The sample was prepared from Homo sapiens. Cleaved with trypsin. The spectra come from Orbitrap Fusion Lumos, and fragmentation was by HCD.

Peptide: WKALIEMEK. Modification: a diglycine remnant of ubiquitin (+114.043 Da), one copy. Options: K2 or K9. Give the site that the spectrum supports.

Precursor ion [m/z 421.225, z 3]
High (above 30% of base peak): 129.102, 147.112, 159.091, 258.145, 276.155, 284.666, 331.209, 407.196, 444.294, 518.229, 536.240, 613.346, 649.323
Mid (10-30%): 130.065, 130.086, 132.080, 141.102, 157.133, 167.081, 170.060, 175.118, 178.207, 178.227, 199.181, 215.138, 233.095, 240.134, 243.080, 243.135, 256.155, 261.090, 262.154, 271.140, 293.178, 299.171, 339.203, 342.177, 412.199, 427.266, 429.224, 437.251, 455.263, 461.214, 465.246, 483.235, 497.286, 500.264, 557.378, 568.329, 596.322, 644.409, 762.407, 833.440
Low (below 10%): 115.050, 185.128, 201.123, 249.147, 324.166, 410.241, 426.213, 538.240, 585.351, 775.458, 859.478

On the basis of y1 at 147.112, y3 at 407.196 and y4 at 536.240, the site that fits is K2, not K9. The site is K2, that is, WK(+114.04)ALIEMEK.

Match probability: 99%
What each peak is:
ion	m/z
y1-H2O	129.10
y1-NH3	130.09
y1	147.11
internal AL-CO	157.13
imm(W)	159.09
internal AL	185.13
internal IE-CO	215.14
internal EM-CO	233.10
internal EM-H2O	243.08
internal IE	243.14
y2-H2O	258.15
internal EM	261.09
y2	276.16
y3	407.20
b2-NH3	412.20
internal K(+114.04)AL	427.27
b2	429.22
b3-NH3	483.24
b3	500.26
y4-H2O	518.23
y4	536.24
a4	585.35
b4-NH3	596.32
b4	613.35
y5	649.32
y6	762.41
y7	833.44